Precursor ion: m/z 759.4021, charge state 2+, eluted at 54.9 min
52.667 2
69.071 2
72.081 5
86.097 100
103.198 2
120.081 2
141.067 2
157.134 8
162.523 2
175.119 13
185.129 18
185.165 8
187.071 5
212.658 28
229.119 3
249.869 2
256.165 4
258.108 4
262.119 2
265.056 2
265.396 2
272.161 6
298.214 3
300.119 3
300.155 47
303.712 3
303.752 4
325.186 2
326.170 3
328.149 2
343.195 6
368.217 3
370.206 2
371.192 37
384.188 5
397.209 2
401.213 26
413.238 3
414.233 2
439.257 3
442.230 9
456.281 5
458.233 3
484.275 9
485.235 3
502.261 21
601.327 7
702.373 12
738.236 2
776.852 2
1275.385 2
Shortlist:
1. ADIALANFTVTPER, probability 99%
Elemental formula: C67H108N18O22
Theoretical neutral mass: 1516.7886 Da
Precursor mass error: +0.7 ppm
Explained intensity: 78%
Bond coverage: 9 of 13
Fragment assignments:
52.667 2 ?
69.071 2 ?
72.081 5 V immonium
86.097 100 L/I immonium
103.198 2 ?
120.081 2 F immonium
141.067 2 ?
157.134 8 int. IA-28
162.523 2 ?
175.119 13 y1
185.129 18 int. IA
185.165 8 ?
187.071 5 b2
212.658 28 ?
229.119 3 int. DI
249.869 2 ?
256.165 4 int. ALA
258.108 4 ?
262.119 2 int. NF
265.056 2 ?
265.396 2 ?
272.161 6 a3
298.214 3 int. IAL
300.119 3 ?
300.155 47 b3
303.712 3 ?
303.752 4 ?
325.186 2 ?
326.170 3 ?
328.149 2 int. TPE
343.195 6 a4
368.217 3 ?
370.206 2 int. ALAN
371.192 37 b4
384.188 5 y3-17
397.209 2 ?
401.213 26 y3
413.238 3 int. DIAL
414.233 2 ?
439.257 3 ?
442.230 9 ?
456.281 5 a5
458.233 3 ?
484.275 9 b5
485.235 3 y4-17
502.261 21 y4
601.327 7 y5
702.373 12 y6
738.236 2 ?
776.852 2 ?
1275.385 2 ?

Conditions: organism=Fructobacillus tropaeoli. Sample conditions: strain: CRL 2034; material: cell-free extract; medium: MRSf; time: 24 h growth; extract: size-exclusion chromatography selenium peak fraction, trypsin digest. Proteins were proteolysed with trypsin. Acquisition details: instrument Q Exactive HF, fragmentation HCD.